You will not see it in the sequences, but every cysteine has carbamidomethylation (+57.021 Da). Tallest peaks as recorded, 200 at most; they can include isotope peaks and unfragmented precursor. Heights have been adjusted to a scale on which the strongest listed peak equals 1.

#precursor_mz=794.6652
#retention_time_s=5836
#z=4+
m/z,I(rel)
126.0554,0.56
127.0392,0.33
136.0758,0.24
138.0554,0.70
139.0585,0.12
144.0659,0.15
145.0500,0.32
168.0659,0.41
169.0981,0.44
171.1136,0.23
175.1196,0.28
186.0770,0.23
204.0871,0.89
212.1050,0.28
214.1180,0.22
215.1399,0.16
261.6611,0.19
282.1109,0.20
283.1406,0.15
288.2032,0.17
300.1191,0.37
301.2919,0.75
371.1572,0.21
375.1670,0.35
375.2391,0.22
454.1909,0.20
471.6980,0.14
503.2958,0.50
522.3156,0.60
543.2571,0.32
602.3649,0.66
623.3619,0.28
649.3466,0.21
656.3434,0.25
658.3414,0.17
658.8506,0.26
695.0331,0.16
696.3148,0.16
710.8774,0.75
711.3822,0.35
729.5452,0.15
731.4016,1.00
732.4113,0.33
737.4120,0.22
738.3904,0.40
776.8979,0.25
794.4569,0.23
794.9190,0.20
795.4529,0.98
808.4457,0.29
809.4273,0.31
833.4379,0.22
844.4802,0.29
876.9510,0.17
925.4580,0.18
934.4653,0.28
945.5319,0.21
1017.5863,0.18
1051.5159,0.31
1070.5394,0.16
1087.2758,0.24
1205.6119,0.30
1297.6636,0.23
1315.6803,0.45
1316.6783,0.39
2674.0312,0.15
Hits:
1. VNSAYQDKVSLPNYPAIPSDATLEVQSLR (0.90)
PTMs: none
Calculated monoisotopic mass: 3174.6197 Da
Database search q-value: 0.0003
Protein match: Aggrecan core protein (ACAN, P16112)
Position in protein: 96-124
Observed mass: 3174.632 Da
Order not fixed by the main ion series: V1-N2, S3-L11, P12-I17, P18-A21
Fragment matches: 136.0758 Imm-Y | 175.1196 y1 | 214.1180 b2 | 283.1406 b3-H2O | 288.2032 y2 | 300.1191 int(PSD) | 371.1572 int(PSDA) | 375.1670 int(PNY) | 375.2391 y3 | 503.2958 y4 | 543.2571 int(PNYPA) | 602.3649 y5 | 649.3466 y12-H2O++ | 658.3414 y12++ | 731.4016 y6 | 732.4113 y6 isotope | 844.4802 y7 | 945.5319 y8 | 1205.6119 b11 | 1297.6636 y12-H2O | 1315.6803 y12 | 1316.6783 y12 isotope

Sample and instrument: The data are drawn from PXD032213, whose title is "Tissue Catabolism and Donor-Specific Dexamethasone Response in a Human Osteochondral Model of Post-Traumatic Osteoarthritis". The sample derives from Homo sapiens. Experimental condition: material: articular cartilage; clinical group: normal (Collins grade 0-1); treatment: no treatment; time: 21 days culture; medium: low-glucose phenol red-free DMEM. Digestion protease: trypsin. MS instrument: Q Exactive HF-X | fragmentation: HCD.